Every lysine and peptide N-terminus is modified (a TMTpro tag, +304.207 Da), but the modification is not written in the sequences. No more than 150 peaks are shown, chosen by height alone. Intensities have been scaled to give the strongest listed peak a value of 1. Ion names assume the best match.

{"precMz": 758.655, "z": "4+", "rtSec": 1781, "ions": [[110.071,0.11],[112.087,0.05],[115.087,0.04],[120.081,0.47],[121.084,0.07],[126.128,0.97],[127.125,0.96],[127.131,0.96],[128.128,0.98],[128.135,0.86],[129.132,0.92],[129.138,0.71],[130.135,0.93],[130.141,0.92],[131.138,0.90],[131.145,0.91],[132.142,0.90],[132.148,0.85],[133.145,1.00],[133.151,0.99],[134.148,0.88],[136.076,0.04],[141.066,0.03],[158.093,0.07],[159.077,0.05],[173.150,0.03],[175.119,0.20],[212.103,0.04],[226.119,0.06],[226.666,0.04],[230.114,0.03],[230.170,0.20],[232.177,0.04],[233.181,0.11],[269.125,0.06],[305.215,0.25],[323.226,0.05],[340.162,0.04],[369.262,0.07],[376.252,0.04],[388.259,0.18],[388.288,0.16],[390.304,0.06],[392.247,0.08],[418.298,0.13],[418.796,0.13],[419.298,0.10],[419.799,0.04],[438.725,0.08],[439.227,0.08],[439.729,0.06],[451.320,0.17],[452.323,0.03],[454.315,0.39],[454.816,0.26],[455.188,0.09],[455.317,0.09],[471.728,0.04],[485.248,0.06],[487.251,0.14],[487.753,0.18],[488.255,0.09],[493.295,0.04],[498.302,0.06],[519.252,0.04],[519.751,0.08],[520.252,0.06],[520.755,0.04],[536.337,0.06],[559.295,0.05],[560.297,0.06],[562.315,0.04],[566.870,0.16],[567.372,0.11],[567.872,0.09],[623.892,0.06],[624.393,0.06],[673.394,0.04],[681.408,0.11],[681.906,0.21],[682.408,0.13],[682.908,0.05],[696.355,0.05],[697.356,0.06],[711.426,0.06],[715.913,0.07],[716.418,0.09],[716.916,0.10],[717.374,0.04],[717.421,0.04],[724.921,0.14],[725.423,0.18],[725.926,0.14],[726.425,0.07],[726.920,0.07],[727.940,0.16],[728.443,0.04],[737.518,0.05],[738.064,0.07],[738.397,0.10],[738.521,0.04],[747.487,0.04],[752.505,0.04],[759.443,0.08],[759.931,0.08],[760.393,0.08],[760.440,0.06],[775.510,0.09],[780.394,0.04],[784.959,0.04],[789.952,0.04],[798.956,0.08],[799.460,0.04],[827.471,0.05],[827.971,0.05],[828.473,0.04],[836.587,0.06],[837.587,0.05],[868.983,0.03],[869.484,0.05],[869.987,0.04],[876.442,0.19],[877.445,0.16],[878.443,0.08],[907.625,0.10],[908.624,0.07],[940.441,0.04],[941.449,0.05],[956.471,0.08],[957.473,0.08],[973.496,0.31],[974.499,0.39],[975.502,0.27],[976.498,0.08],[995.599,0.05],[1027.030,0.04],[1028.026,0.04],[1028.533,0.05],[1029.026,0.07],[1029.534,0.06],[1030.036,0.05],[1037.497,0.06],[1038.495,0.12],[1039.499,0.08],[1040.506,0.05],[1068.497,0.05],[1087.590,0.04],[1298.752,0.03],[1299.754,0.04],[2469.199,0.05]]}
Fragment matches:
  175.119 y1 +R
  559.295 y4 +QQQ
  696.355 y5 +H
  940.441 y7 +PM(+15.99)
  1037.497 y8 +P
  519.252 y8(2+)
  737.518 b1 +K
  369.262 b1(2+)
  836.587 b2 +V
  418.796 b2(2+)
  907.625 b3 +A
  454.315 b3(2+)
  566.870 b5(2+) +PQ
  623.892 b6(2+) +N
  681.408 b7(2+) +D
  724.921 b8(2+) +S
  158.093 y1-NH3
  876.442 y7-CH4SO
  973.496 y8-CH4SO
  487.251 y8-CH4SO(2+)
  715.913 b8-H2O(2+)
  868.983 b11-NH3(2+)
  340.162 int PQN
  455.188 int PQND
  110.071 imm H
  112.087 imm R-NH3
  120.081 imm F
  305.215 cleaved tag
  126.128 reporter
  127.125 reporter
  127.131 reporter
  128.128 reporter
  128.135 reporter
  129.132 reporter
  129.138 reporter
  130.135 reporter
  130.141 reporter
  131.138 reporter
  131.145 reporter
  132.142 reporter
  132.148 reporter
  133.145 reporter
  133.151 reporter
  134.148 reporter
  121.084 imm F+i
  419.298 b2(2+)+i
  419.799 b2(2+)+2i
  454.816 b3(2+)+i
  455.317 b3(2+)+2i
  567.372 b5(2+)+i
  567.872 b5(2+)+2i
  624.393 b6(2+)+i
  716.418 b8-H2O(2+)+i
  716.916 b8-H2O(2+)+2i
  717.421 b8-H2O(2+)+3i
  725.423 b8(2+)+i
  725.926 b8(2+)+2i
  726.425 b8(2+)+3i
  738.521 b1+i
  837.587 b2+i
  869.484 b11-NH3(2+)+i
  869.987 b11-NH3(2+)+2i
  877.445 y7-CH4SO+i
  878.443 y7-CH4SO+2i
  908.624 b3+i
  941.449 y7+i
Match: KVAPQNDSFGTQLPPM(+15.99)HQQQR, 99%
Modifications: oxidation on M16
Calculated monoisotopic mass: 3030.5955 Da
Explained intensity: 76%
Cleavages seen: 12 of 20
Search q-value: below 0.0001
Protein: Isoform 2 of Far upstream element-binding protein 1 (FUBP1, Q96AE4-2)
Precursor neutral mass: 3030.591 Da

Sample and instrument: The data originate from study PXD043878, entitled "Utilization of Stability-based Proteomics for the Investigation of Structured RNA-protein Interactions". The origin of the sample is Homo sapiens. Conditions of this sample: strain: LNCaP; material: nuclear lysate. The digesting enzyme was trypsin. The peptide ions were fragmented by HCD; the mass spectrometer was Orbitrap Exploris 480.